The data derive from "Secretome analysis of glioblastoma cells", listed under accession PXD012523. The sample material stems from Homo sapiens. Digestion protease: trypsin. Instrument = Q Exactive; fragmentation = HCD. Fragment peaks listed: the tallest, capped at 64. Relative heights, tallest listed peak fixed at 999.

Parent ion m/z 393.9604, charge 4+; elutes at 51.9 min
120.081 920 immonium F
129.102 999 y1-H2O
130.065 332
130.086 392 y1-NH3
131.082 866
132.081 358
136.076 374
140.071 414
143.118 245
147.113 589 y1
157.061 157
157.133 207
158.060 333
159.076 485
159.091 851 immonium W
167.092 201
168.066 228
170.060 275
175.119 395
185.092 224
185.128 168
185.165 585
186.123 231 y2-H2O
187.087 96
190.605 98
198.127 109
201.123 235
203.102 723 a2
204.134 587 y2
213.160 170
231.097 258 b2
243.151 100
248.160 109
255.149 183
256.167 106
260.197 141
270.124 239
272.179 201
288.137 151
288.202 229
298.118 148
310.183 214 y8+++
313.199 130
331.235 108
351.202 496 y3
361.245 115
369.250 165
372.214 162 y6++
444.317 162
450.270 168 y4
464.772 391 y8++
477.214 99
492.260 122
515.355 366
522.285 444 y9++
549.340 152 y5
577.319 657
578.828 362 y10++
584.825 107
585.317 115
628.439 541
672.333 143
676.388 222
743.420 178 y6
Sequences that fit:
#1 TEWLDGKH(cam)VVFGK (90%)
Elemental formula: C73H109N19O20; Precursor mass error: +1.8 ppm; Share of listed intensity explained: 42%; Backbone bonds with an ion: 10 of 12; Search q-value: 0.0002; Organism: Homo sapiens; Neutral mass: 1571.812 Da; Residues whose order the peaks leave open: T1-E2, G6-K7